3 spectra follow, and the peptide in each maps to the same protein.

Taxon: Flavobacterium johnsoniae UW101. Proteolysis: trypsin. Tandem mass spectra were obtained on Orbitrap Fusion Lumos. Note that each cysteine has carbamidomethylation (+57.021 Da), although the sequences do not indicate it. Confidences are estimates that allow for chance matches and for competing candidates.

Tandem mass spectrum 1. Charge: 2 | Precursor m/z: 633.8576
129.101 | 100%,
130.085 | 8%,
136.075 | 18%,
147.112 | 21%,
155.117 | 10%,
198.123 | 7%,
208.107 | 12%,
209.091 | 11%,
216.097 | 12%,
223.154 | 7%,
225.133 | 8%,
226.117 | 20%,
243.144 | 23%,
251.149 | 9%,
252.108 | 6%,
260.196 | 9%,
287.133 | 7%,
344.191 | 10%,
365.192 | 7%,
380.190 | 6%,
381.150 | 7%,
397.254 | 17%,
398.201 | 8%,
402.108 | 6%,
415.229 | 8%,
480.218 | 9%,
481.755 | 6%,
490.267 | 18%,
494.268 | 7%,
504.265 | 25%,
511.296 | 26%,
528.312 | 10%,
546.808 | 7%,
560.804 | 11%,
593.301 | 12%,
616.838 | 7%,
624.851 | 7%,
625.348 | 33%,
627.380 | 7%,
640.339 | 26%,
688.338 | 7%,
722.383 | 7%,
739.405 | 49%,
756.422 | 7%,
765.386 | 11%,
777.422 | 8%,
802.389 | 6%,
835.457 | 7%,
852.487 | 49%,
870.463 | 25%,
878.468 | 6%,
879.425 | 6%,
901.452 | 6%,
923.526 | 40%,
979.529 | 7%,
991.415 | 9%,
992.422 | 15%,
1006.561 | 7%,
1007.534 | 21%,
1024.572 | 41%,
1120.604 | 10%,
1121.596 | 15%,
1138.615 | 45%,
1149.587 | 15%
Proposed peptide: KNTAIVENHLK
Estimated confidence: 99%
Matched peaks: y1-H2O (129.10); y1-NH3 (130.09); y1 (147.11); int NT (216.10); int HL-CO (223.15); b2-H2O (225.13); b2-NH3 (226.12); b2 (243.14); int HL (251.15); int NH (252.11); y2 (260.20); int NTA (287.13); b3 (344.19); int NHL (365.19); int ENH (381.15); y3 (397.25); b4-NH3 (398.20); b4 (415.23); int VENH (480.22); y4-NH3 (494.27); b9(2+) (504.27); y4 (511.30); b5 (528.31); b10(2+) (560.80); parent-H2O(2+) (624.85); parent-NH3(2+) (625.35); b6 (627.38); y5 (640.34); y6-NH3 (722.38); y6 (739.41); b7 (756.42); y7-NH3 (835.46); y7 (852.49); b8 (870.46); y8 (923.53); y9-H2O (1006.56); y9 (1024.57); b10 (1120.60); y10-NH3 (1121.60); y10 (1138.62)

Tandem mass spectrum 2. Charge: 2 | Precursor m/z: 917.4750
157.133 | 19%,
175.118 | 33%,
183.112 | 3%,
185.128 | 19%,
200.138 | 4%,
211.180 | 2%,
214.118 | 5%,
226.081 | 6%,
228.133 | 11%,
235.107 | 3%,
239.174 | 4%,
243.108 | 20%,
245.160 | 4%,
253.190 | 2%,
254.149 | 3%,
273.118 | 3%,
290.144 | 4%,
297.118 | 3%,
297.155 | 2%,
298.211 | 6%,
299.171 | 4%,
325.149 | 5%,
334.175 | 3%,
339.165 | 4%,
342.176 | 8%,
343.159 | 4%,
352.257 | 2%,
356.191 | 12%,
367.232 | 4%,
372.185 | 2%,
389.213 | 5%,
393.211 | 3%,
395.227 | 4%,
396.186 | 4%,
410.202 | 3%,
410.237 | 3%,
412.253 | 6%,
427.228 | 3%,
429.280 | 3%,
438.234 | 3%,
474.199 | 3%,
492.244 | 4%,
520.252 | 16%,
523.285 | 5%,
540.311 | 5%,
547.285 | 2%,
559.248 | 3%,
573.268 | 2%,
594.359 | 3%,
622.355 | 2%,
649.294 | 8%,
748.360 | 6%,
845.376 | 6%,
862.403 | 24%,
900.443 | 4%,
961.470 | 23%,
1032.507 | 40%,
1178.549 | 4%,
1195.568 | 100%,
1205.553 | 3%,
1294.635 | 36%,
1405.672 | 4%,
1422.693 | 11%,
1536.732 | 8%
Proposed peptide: ALLNQVYAVNVEMVDR
Estimated confidence: 99%
Matched peaks: a2 (157.13); y1 (175.12); b2 (185.13); int LN-CO (200.14); int VN (214.12); int LN (228.13); int YA (235.11); int NQ (243.11); y2-NH3 (273.12); y2 (290.14); b3 (298.21); int NVE-H2O (325.15); int VYA (334.18); int NQV (342.18); int NVE (343.16); int LNQ (356.19); y3-NH3 (372.19); y3 (389.21); b4-NH3 (395.23); b4 (412.25); int NVEM (474.20); y4 (520.25); b5-NH3 (523.29); b5 (540.31); b6-NH3 (622.36); y5 (649.29); y6 (748.36); y7-NH3 (845.38); y7 (862.40); y8 (961.47); y9 (1032.51); y10-NH3 (1178.55); y10 (1195.57); y11 (1294.64); y12-NH3 (1405.67); y12 (1422.69); y13 (1536.73)

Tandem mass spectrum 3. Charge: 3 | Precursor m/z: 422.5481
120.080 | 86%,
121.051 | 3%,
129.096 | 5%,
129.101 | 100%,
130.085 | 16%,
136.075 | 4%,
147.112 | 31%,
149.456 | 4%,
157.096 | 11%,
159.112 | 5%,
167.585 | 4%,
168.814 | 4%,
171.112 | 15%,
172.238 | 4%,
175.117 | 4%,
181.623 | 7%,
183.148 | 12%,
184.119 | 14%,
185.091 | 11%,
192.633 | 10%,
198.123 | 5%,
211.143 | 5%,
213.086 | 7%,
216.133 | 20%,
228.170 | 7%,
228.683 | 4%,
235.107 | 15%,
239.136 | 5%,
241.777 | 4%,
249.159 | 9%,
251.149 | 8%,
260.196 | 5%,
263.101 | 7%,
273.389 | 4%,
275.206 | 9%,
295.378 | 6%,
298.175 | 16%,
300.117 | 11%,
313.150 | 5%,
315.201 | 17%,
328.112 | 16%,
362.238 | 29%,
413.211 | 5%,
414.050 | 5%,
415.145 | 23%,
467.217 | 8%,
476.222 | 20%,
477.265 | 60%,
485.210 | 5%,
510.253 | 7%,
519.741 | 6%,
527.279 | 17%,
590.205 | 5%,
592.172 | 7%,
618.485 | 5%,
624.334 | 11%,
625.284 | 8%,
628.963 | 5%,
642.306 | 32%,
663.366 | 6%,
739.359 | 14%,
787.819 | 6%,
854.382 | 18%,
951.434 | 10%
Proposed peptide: KVSPDDFDSKK
Estimated confidence: 99%
Matched peaks: Imm-F (120.08); y1-H2O (129.10); y1-NH3 (130.09); y1 (147.11); int SP-CO (157.10); y3(2+) (181.62); int SP (185.09); int SK-H2O (198.12); b2-NH3 (211.14); int PD (213.09); int SK (216.13); b2 (228.17); int DF-CO (235.11); y4(2+) (239.14); int DF (263.10); y2 (275.21); b3-NH3 (298.18); int SPD (300.12); b3 (315.20); int PDD (328.11); y3 (362.24); int SPDD (415.15); y8-H2O(2+) (467.22); y8(2+) (476.22); y4 (477.27); b5-NH3 (510.25); y9(2+) (519.74); b5 (527.28); int PDDFD (590.21); y5 (624.33); b6-NH3 (625.28); b6 (642.31); y6 (739.36); y7 (854.38); y8 (951.43)

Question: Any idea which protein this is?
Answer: Glyoxalase/bleomycin resistance protein/dioxygenase (Fjoh_3191, A5FF04).

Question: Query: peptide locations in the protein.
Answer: KVSPDDFDSKK (211-221), KNTAIVENHLK (221-231), ALLNQVYAVNVEMVDR (243-258).

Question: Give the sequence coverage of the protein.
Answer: Coverage = 37/334 residues = 11%.